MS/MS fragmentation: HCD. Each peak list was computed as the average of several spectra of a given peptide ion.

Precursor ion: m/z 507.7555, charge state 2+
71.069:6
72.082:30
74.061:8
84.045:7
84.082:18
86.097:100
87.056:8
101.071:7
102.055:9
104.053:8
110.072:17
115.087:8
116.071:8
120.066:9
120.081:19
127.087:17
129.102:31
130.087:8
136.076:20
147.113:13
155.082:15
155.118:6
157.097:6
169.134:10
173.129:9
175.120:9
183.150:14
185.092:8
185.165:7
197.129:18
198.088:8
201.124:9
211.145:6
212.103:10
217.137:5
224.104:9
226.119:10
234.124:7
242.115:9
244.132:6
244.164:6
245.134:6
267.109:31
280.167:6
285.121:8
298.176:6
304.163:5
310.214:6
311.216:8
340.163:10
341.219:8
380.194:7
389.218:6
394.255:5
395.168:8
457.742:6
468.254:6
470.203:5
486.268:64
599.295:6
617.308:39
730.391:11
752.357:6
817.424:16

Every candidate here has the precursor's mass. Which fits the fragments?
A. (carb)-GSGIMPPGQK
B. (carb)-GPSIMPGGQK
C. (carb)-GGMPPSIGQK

The answer is (carb)-GPSIMPGGQK, option B.

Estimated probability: 0.99
Peak assignments: 147.113 (y1), 389.218 (y4), 486.268 (y5), 617.308 (y6), 730.391 (y7), 817.424 (y8), 457.742 (y9++), 198.088 (b2), 285.121 (b3), 129.102 (y1-H2O), 130.087 (y1-NH3), 267.109 (b3-H2O), 380.194 (b4-H2O), 212.103 (internal PGG), 280.167 (internal PSI-H2O), 298.176 (internal PSI), 340.163 (internal PGGQ), 84.045 (imm Q-NH3), 84.082 (imm K-NH3), 86.097 (imm L/I), 101.071 (imm Q), 104.053 (imm M)